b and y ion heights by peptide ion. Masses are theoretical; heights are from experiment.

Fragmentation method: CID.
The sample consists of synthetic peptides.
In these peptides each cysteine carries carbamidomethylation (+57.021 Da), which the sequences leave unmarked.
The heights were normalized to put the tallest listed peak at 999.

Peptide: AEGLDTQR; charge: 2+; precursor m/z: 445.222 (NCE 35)
175.119 20 y1
201.087 380 b2
258.108 90 b3
303.178 30 y2
345.182 20 y6(2+)
371.193 170 b4
404.225 110 y3
409.704 70 y7(2+)
486.219 70 b5
519.252 490 y4
587.267 20 b6
632.336 60 y5
689.358 999 y6
715.326 10 b7

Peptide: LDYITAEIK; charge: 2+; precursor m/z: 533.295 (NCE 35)
229.118 270 b2
260.197 60 y2
389.239 40 y3
392.182 230 b3
419.239 140 y7(2+)
460.277 190 y4
505.266 170 b4
561.324 759 y5
606.313 50 b5
674.408 410 y6
677.350 30 b6
806.393 60 b7
837.472 999 y7
919.477 50 b8
952.499 110 y8

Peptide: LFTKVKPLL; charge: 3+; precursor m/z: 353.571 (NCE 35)
132.102 60 y1
245.186 10 y2
261.160 110 b2
285.205 50 y5(2+)
342.239 30 y3
399.776 470 y7(2+)
407.763 30 b7(2+)
464.305 120 b8(2+)
470.334 30 y4
473.310 999 y8(2+)
569.402 50 y5
814.519 10 b7

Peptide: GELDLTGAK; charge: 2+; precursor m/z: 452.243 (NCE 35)
147.113 10 y1
187.071 340 b2
188.613 20 y4(2+)
275.171 70 y3
300.155 130 b3
359.211 150 y7(2+)
376.219 100 y4
415.182 60 b4
489.303 110 y5
528.266 70 b5
604.330 480 y6
629.314 60 b6
717.414 999 y7
757.373 30 b8

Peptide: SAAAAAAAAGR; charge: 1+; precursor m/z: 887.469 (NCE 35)
301.151 102 b4
303.178 102 y3
372.188 359 b5
374.215 230 y4
443.225 410 b6
445.252 410 y5
514.262 999 b7
516.289 435 y6
585.299 948 b8
587.326 435 y7
656.336 384 b9
658.363 128 y8
713.358 154 b10
729.400 410 y9
800.437 256 y10

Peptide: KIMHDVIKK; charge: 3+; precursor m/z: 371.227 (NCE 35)
147.113 210 y1
242.186 210 b2
244.184 158 y4(2+)
255.646 210 b4(2+)
301.697 210 y5(2+)
313.160 263 b5(2+)
362.694 210 b6(2+)
388.292 263 y3
419.236 53 b7(2+)
435.747 473 y7(2+)
483.284 894 b8(2+)
487.360 210 y4
492.289 999 y8(2+)
510.286 53 b4
602.387 210 y5
625.313 53 b5
837.465 105 b7

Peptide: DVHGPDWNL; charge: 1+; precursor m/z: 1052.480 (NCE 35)
352.162 70 b3
409.183 50 b4
432.224 20 y3
506.236 30 b5
621.263 360 b6
644.304 220 y5
701.325 559 y6
807.342 450 b7
838.384 999 y7
921.385 559 b8
937.453 410 y8

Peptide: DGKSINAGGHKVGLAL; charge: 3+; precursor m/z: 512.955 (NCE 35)
173.056 20 b2
203.139 100 y2
300.708 10 y6(2+)
301.151 40 b3
308.158 20 b6(2+)
343.677 20 b7(2+)
369.237 170 y7(2+)
372.188 20 b8(2+)
373.245 20 y4
388.183 50 b4
397.748 140 y8(2+)
400.698 60 b9(2+)
426.259 140 y9(2+)
461.777 100 y10(2+)
469.228 569 b10(2+)
472.313 40 y5
501.267 320 b5
518.799 50 y11(2+)
533.275 70 b11(2+)
575.341 100 y12(2+)
582.810 80 b12(2+)
600.408 160 y6
611.320 110 b13(2+)
615.310 90 b6
618.857 589 y13(2+)
667.862 310 b14(2+)
682.904 70 y14(2+)
686.347 100 b7
703.381 999 b15(2+)
711.415 40 y15(2+)
737.467 50 y7
743.368 20 b8
794.488 60 y8
800.390 40 b9
851.510 50 y9
922.547 30 y10
937.449 20 b10